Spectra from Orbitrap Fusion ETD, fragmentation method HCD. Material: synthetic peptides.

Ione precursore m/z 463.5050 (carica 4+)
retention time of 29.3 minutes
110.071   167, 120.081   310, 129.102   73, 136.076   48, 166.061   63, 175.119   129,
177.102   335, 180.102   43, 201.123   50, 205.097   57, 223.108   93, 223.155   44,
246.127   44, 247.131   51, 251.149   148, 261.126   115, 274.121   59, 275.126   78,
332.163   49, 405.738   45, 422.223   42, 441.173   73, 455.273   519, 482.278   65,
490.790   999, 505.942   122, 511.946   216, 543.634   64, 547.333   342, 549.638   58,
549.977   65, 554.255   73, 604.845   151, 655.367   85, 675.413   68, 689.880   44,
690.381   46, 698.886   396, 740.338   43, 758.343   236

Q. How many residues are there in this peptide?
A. The peptide is 16 residues long.

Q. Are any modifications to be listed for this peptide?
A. Nope.

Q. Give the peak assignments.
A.
175.119	y1 +R
405.738	y6^2+
455.273	y7^2+ +V
490.790	y8^2+ +A
547.333	y9^2+ +L
604.845	y10^2+ +D
655.367	y11^2+ +T
698.886	y12^2+ +S
511.946	y13^3+ +H
549.638	y14^3+ +I
205.097	b2 +GF
758.343	b7
482.278	y8-17^2+
689.880	y12-18^2+
740.338	b7-18
177.102	a2
223.155	int(IH-28)
251.149	int(IH)
441.173	int(HSTD)
110.071	H immonium
120.081	F immonium
549.977	y14^3+ iso1
690.381	y12-18^2+ iso1

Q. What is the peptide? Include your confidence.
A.
  GFIHSTDLAVRIQTHR (99%)

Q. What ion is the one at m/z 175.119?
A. The ion at m/z 175.119 is y1, corresponding to the last residue (R), charge 1+.

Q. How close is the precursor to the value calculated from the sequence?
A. Compared with the calculated m/z (463.5051), the error amounts to -0.1 ppm.

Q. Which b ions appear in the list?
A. b2 and b7.

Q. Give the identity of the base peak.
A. m/z 490.790: y8^2+, the last 8 residues (AVRIQTHR), charge 2+.